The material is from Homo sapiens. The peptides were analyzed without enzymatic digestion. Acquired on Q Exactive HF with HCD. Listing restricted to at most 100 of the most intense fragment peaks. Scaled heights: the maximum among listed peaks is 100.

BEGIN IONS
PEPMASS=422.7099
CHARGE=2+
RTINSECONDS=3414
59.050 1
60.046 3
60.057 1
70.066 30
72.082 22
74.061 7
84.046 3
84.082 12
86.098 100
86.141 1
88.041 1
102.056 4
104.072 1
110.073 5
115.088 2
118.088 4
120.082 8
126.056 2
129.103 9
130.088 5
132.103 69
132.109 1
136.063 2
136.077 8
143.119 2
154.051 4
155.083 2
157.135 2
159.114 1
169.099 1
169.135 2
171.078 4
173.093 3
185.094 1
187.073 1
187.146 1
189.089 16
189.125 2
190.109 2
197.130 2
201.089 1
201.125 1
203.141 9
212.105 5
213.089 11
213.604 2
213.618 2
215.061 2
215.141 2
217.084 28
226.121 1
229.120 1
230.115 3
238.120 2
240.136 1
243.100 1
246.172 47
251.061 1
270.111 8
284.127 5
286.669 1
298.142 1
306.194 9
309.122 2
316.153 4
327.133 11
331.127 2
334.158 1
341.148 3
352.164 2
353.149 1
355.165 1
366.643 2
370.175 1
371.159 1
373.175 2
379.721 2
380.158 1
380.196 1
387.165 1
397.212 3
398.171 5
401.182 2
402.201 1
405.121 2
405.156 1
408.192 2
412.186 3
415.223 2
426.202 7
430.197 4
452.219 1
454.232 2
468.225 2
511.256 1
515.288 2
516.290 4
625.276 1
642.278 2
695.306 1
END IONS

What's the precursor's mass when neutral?
(m/z − 1.00728) × 2 = 843.405 Da.

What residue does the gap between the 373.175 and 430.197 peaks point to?
Observed difference: 57.022. Matching residue: glycine (G). Residue mass: 57.021.

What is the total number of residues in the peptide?
Residues: 9.

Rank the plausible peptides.
SEVGGPDAL
Assignment confidence: 0.99

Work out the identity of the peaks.
132.10 y1; 203.14 y2; 415.22 y4; 217.08 b2; 316.15 b3; 373.18 b4; 430.20 b5; 642.28 b7; 397.21 y4-H2O; 454.23 y5-H2O; 511.26 y6-H2O; 298.14 b3-H2O; 355.17 b4-H2O; 412.19 b5-H2O; 695.31 b8-H2O; 60.05 a1; 189.09 a2; 402.20 a5; 155.08 int GP; 185.09 int PD-CO; 187.07 int DA; 201.13 int EV-CO; 212.11 int GGP; 213.09 int PD; 229.12 int EV; 270.11 int GPD; 284.13 int PDA; 327.13 int GGPD; 341.15 int GPDA; 70.07 Imm-P; 72.08 Imm-V; 84.05 Imm-E-H2O; 86.10 Imm-L/I; 88.04 Imm-D; 102.06 Imm-E

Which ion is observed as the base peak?
m/z 86.098 is Imm-L/I: the immonium ion of leucine or isoleucine.

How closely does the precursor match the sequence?
That is an error of +9.3 ppm, since the calculated m/z is 422.7060.